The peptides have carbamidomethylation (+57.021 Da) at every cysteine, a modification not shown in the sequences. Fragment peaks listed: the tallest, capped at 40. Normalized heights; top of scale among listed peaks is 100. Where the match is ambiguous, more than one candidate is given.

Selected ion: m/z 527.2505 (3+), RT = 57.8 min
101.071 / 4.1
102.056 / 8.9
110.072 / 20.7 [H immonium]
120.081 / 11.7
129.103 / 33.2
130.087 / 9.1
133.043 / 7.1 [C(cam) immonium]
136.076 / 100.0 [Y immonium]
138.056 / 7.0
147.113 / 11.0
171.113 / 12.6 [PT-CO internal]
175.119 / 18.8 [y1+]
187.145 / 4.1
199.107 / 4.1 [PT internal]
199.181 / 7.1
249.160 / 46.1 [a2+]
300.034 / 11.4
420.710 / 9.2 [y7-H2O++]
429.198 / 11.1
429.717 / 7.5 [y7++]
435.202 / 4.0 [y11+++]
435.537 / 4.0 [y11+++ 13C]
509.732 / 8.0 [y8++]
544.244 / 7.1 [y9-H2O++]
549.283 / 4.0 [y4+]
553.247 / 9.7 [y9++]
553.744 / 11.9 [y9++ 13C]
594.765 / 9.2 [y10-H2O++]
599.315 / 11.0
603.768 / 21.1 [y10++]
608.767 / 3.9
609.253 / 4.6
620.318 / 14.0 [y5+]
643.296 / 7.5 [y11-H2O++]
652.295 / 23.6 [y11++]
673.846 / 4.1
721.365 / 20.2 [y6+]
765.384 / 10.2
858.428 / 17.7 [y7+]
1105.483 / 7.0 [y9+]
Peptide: LYPTSCHTACTLR 99%
Modified residues: only the fixed ones
Elemental formula: C66H106N20O21S2
Monoisotopic mass: 1578.7283 Da
Mass error: +0.9 ppm
Explained intensity: 72%
Backbone bonds with an ion: 9 of 12
Species: Homo sapiens
Observed mass: 1578.730 Da

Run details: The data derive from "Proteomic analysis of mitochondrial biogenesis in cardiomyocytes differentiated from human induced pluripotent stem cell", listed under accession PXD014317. Species listed for the study: Homo sapiens and Mus musculus. The sample: material: iPSC-derived cardiomyocytes; time: day 17 of differentiation; extract: mitochondria-enriched protein extract. Protein digestion was performed with trypsin. The instrument was Q Exactive.